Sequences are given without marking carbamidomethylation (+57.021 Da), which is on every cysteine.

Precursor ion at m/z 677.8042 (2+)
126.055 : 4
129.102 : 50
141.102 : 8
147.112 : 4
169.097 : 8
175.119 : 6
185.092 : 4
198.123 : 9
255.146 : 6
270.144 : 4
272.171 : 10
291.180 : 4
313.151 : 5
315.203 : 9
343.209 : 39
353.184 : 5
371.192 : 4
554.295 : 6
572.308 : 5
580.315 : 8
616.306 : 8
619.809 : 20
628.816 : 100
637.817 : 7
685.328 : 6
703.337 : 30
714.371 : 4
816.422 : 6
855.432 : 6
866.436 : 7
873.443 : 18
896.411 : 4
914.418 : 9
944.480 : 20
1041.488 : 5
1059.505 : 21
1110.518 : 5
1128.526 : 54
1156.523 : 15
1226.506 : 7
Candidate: KS[Phospho]DAGISSADAPR
Reliability: 99%
PTMs: phosphorylation on S2
Elemental formula: C51H88N17O24P
Calculated mass: 1353.5926 Da
Mass error: +0.9 ppm
Explained intensity: 71%
Bond coverage: 10 of 12
Taxon: Mus musculus
Order not shown by the fragments: S8-D10
Ions assigned: 141.10 [internal AP-28], 169.10 [internal AP], 175.12 [y1], 198.12 [b2-98], 255.15 [y2-17], 272.17 [y2], 313.15 [b3-98], 343.21 [y3], 554.30 [b6-98], 616.31 [y6], 628.82 [p-98^2], 685.33 [y7-18], 703.34 [y7], 816.42 [y8], 855.43 [y9-18], 873.44 [y9], 914.42 [b10-98], 944.48 [y10], 1041.49 [y11-18], 1059.51 [y11], 1128.53 [y12-98], 1226.51 [y12]

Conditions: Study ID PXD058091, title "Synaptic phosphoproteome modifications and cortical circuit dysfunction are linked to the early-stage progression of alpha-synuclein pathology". This sample is of Mus musculus origin. Recorded for this sample: strain: C57; material: sensorimotor cortex homogenate; treatment: alpha-synuclein preformed fibrils; time: 3 months post-injection; extract: phosphopeptide enrichment (PolyMAC). Digestion protease: trypsin. Acquired on Orbitrap Fusion Lumos with HCD.